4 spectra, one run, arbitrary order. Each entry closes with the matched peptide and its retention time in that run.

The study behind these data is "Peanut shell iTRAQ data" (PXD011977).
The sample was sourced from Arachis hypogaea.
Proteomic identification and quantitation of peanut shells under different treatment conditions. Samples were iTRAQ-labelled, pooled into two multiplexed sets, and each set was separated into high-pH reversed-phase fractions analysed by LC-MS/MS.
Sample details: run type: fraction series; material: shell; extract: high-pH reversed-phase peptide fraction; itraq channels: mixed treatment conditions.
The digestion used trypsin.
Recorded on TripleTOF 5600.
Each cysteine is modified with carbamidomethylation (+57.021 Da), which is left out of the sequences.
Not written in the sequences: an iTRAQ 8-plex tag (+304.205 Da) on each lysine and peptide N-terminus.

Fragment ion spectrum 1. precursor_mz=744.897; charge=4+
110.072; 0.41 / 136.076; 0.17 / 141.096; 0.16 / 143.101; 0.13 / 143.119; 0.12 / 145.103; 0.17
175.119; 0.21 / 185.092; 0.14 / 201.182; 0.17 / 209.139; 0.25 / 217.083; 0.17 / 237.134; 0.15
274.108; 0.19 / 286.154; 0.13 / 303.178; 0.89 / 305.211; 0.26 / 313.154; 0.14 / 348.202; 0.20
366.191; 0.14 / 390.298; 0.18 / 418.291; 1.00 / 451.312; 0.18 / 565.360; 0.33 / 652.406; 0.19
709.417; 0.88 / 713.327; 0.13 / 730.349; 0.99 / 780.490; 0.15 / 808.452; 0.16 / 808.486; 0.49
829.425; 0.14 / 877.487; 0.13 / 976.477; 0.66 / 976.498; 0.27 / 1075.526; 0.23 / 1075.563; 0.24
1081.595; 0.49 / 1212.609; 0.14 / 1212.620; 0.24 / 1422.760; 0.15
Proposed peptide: IFSGVSEGLTTGTPIHVFVPNTDQR
How sure: secure
Peak labels:
| m/z | ion |
|---|---|
| 110.072 | immonium H |
| 175.119 | y1 |
| 209.139 | int. HV-CO |
| 217.083 | int. SE |
| 237.134 | int. HV |
| 286.154 | y2-NH3 |
| 303.178 | y2 |
| 305.211 | intact tag |
| 348.202 | int. PIH |
| 390.298 | a1 |
| 418.291 | b1 |
| 565.360 | b2 |
| 652.406 | b3 |
| 709.417 | b4 |
| 713.327 | y6-NH3 |
| 730.349 | y6 |
| 780.490 | a5 |
| 808.486 | b5 |
| 829.425 | y7 |
| 976.477 | y8 |
| 1075.563 | y9 |
| 1081.595 | b8 |
| 1212.609 | y10 |
| 1422.760 | y12 |
RT (min): 47.8

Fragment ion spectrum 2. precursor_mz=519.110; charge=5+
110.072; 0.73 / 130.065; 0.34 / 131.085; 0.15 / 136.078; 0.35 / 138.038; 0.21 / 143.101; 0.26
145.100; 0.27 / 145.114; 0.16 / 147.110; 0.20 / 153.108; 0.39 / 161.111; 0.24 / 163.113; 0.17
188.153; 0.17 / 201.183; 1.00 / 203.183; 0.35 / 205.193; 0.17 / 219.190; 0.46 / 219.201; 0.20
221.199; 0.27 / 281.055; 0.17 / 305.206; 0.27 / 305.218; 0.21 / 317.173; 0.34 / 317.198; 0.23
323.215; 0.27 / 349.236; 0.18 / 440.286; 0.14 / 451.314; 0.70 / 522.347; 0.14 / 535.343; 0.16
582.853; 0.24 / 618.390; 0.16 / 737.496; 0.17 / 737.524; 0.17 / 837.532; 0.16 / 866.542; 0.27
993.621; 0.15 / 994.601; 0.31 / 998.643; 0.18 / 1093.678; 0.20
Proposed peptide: KEQVAAWTADKK
How sure: secure
Peak labels:
| m/z | ion |
|---|---|
| 451.314 | y1 |
| 535.343 | y4^2+ |
| 582.853 | b5^2+ |
| 618.390 | b6^2+ |
| 737.524 | b1 |
| 866.542 | b2 |
| 994.601 | b3 |
| 998.643 | y3 |
| 1093.678 | b4 |
RT (min): 12.5

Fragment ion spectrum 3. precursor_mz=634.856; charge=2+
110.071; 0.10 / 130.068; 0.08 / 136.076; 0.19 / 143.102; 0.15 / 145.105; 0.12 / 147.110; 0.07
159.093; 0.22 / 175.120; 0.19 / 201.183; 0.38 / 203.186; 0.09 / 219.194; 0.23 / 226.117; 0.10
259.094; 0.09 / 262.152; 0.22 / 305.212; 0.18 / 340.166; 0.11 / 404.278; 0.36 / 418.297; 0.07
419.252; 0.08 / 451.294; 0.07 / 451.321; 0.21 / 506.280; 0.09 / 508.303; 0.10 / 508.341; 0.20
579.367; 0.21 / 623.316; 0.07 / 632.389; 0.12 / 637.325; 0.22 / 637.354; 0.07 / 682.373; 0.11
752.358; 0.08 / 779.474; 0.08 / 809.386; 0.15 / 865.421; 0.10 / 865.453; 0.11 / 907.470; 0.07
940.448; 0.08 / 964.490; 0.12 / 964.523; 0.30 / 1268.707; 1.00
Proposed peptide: VLDFVESR
How sure: secure
Peak labels:
| m/z | ion |
|---|---|
| 175.120 | y1 |
| 262.152 | y2 |
| 305.212 | intact tag |
| 404.278 | b1 |
| 632.389 | b3 |
| 637.325 | y5 |
| 752.358 | y6 |
| 779.474 | b4 |
| 865.453 | y7 |
RT (min): 34.1

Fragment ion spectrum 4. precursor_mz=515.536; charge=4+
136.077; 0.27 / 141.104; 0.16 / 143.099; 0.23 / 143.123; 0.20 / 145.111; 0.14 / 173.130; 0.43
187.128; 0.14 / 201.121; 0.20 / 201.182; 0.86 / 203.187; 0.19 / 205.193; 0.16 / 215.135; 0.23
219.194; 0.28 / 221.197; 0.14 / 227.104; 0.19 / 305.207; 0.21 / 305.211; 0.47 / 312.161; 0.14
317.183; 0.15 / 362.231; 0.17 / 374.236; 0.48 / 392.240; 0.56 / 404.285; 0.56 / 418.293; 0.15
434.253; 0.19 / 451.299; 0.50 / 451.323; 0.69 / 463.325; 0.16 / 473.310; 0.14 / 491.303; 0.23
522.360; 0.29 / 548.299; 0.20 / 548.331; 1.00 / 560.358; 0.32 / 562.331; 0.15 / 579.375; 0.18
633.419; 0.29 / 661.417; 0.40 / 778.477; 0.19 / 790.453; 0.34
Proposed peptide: SVGIELSLDDFQK
How sure: secure
Peak labels:
| m/z | ion |
|---|---|
| 305.211 | intact tag |
| 392.240 | b1 |
| 451.323 | y1 |
| 463.325 | a2 |
| 473.310 | b2-H2O |
| 548.331 | b3 |
| 579.375 | y2 |
| 633.419 | a4 |
| 661.417 | b4 |
| 790.453 | b5 |
RT (min): 36.4